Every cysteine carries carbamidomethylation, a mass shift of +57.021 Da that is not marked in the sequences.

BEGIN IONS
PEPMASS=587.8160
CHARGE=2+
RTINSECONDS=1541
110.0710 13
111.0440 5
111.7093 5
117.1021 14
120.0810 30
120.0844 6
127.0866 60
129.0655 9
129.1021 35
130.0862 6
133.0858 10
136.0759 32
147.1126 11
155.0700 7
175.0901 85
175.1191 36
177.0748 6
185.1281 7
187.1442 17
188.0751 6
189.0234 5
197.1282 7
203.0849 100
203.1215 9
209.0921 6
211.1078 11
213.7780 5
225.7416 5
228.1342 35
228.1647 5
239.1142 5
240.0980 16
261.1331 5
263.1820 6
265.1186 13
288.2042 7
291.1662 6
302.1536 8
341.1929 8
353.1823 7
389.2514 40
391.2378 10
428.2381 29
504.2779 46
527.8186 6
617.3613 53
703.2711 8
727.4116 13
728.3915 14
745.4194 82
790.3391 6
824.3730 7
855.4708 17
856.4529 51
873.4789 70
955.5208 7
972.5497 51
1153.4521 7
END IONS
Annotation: 175.0901 -> a2; 175.1191 -> y1; 203.0849 -> b2; 228.1342 -> VQ internal; 288.2042 -> y2; 302.1536 -> b3; 389.2514 -> y3; 428.2381 -> y7-H2O 2+; 504.2779 -> y4; 617.3613 -> y5; 727.4116 -> y6-H2O; 728.3915 -> y6-NH3; 745.4194 -> y6; 855.4708 -> y7-H2O; 856.4529 -> y7-NH3; 873.4789 -> y7; 955.5208 -> y8-NH3; 972.5497 -> y8
Interpretation: AMVQQLDTLR [99%]
Theoretical neutral mass: 1173.6176 Da; Matched intensity: 63%; Cleavages seen: 8 of 9; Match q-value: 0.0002; Observed mass: 1173.617 Da

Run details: Protease used: trypsin. Measurements were performed with Q Exactive as the instrument.